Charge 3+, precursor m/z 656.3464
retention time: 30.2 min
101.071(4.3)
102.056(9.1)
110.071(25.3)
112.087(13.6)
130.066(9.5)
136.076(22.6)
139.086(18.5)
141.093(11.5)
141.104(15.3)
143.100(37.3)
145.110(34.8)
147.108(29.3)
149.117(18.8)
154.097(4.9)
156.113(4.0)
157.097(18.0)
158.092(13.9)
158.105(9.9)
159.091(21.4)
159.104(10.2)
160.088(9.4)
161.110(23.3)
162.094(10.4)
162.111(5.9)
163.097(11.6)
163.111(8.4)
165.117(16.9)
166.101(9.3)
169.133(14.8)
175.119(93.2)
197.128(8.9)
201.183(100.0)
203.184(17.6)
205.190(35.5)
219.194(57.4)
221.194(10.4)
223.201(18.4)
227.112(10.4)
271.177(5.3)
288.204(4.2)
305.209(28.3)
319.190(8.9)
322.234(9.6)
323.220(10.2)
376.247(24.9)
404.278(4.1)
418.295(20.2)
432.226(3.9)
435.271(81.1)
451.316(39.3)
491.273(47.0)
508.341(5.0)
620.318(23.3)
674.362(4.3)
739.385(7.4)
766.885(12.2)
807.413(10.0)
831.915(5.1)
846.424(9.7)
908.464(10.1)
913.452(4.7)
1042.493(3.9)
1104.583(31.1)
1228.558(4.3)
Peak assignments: y1 at 175.119 | y2 at 288.204 | y3 at 435.271 | y6 at 807.413 | y7 at 908.464 | y9 at 1104.583 | y11^2 at 674.362 | b1 at 376.247 | b2 at 491.273 | b3 at 620.318 | b5^2 at 432.226 | b11^2 at 766.885 | y1-17 at 158.092 | y2-17 at 271.177 | b5-17 at 846.424 | imm(E) at 102.056 | imm(R-17) at 112.087 | imm(W) at 159.091
Proposed sequence: [iTRAQ8plex]-ADESRPVTWADFLR
Confidence: confident, 99%
Molecular formula: C81[13C]7H135N24[15N]O26
Monoisotopic mass: 1966.0215 Da
Error: -2.1 ppm
Share of listed intensity explained: 35%
Cleavages seen: 9 of 13
Protein: PHD finger protein 24 (A0A3Q1EP88)
Position in protein: 387-400
Species: Acanthochromis polyacanthus
Observed mass: 1966.017 Da

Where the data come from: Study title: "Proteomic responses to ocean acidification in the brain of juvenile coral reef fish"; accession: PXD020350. Taxon: Acanthochromis polyacanthus. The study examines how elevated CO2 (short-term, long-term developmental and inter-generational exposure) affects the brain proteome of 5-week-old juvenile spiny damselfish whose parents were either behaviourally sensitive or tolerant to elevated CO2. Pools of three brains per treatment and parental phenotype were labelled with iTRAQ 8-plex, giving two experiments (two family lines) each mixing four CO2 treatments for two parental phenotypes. Sample details: material: whole brain; time: juvenile, 5 weeks old; extract: protein, tryptic peptides, SCX fractionated; mixed channels: control and elevated CO2 (short-term, long-term, inter-generational) for sensitive and tolerant parental phenotypes. The protease here was trypsin. For these measurements the instrument was Q Exactive HF.